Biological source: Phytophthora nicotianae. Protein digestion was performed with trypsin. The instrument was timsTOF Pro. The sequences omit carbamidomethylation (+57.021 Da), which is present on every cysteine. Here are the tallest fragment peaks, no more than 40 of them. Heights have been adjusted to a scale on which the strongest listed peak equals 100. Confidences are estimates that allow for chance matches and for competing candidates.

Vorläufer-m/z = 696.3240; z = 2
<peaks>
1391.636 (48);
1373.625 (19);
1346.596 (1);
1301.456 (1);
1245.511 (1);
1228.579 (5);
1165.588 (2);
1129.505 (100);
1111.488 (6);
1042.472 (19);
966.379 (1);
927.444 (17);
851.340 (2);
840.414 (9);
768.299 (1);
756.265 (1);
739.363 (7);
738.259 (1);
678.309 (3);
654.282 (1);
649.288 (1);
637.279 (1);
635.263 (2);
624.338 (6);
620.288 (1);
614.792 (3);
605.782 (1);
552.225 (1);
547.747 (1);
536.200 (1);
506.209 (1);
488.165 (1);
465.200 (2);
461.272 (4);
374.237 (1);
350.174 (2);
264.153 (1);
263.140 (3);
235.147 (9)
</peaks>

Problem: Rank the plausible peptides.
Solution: YVSDSTDYSLNK
Probability correct: 99%
Also possible: none

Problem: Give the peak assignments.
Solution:
m/z 235.15: a2+
m/z 263.14: b2+
m/z 350.17: b3+
m/z 374.24: y3+
m/z 461.27: y4+
m/z 465.20: b4+
m/z 552.23: b5+
m/z 605.78: y11-H2O++
m/z 614.79: y11++
m/z 624.34: y5+
m/z 635.26: b6-H2O+
m/z 739.36: y6+
m/z 768.30: b7+
m/z 840.41: y7+
m/z 927.44: y8+
m/z 1042.47: y9+
m/z 1111.49: y10-H2O+
m/z 1129.51: y10+
m/z 1228.58: y11+
m/z 1391.64: precursor+